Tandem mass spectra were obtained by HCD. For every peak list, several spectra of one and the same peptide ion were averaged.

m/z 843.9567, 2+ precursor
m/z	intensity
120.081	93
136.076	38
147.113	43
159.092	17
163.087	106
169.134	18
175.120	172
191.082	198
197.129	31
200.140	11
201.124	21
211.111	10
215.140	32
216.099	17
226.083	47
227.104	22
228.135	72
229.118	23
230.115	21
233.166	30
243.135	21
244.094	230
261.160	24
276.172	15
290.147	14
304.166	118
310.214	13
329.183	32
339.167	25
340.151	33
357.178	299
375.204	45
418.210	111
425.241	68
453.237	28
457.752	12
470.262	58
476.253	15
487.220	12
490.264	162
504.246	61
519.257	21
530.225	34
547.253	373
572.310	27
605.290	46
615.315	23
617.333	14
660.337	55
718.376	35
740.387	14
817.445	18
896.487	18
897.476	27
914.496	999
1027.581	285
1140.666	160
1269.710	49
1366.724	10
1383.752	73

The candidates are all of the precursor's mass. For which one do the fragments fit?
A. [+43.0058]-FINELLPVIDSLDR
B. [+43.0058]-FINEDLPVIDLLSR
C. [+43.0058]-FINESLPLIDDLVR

It is A, [+43.0058]-FINELLPVIDSLDR. Count the b and y ions that match: 17 for A, 8 for B and 9 for C.

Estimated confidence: 99%
Peak assignments: Imm-F at 120.081, a1 at 163.087, PV-CO internal at 169.134, y1 at 175.120, b1 at 191.082, PV internal at 197.129, IN-CO internal at 200.140, SL internal at 201.124, EL-CO internal at 215.140, NE-CO internal at 216.099, NE-H2O internal at 226.083, IN internal at 228.135, ID internal at 229.118, EL internal at 243.135, NE internal at 244.094, a2 at 276.172, y2 at 290.147, b2 at 304.166, LPV internal at 310.214, INE-H2O internal at 339.167, INE internal at 357.178, b3 at 418.210, PVID internal at 425.241, y8++ at 457.752, INEL internal at 470.262, y4 at 490.264, a4 at 519.257, b4-NH3 at 530.225, b4 at 547.253, y5 at 605.290, b5 at 660.337, y6 at 718.376, y7 at 817.445, y8-H2O at 896.487, y8-NH3 at 897.476, y8 at 914.496, y9 at 1027.581, y10 at 1140.666, y11 at 1269.710, y12-NH3 at 1366.724, y12 at 1383.752